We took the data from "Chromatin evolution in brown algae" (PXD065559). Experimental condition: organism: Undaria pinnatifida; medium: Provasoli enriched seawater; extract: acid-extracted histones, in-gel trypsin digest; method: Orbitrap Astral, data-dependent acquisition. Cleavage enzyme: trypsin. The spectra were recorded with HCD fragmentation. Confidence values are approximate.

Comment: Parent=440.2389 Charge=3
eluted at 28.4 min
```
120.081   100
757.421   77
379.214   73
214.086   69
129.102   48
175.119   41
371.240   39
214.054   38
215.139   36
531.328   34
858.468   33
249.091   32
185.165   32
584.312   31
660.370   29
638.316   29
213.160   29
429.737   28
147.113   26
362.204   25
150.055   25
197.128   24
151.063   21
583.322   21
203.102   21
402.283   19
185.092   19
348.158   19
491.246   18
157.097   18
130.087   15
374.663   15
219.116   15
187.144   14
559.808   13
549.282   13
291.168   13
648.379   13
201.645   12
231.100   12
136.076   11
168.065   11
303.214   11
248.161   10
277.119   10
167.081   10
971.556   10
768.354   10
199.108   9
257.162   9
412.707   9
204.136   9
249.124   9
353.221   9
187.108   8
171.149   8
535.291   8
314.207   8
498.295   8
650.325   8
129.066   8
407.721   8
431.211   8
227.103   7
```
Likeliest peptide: TM[Oxidation]VLTPEQ[Deamidated]VKR (confident)
Modified residues: oxidation on M2 and deamidation on Q8 | Calculated monoisotopic mass: 1317.6962 Da | Precursor error: -1.0 ppm | Matched intensity: 32% | Bond coverage: 9 of 10 | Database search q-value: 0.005 | From protein: Photosystem II cytochrome c550 (psbV, A0A6B7IKI5) | Location: 40-50
What each peak is:
y1 +R	175.12
y2 +K	303.21
y3 +V	402.28
y3++	201.65
y4 +Q[Deamidated]	531.33
y5 +E	660.37
y6 +P	757.42
y6++	379.21
y7 +T	858.47
y7++	429.74
y8 +L	971.56
b2 +TM[Oxidation]	249.09
b3 +V	348.16
b2-CH4SO	185.09
b5-CH4SO	498.30
internal VLT	314.21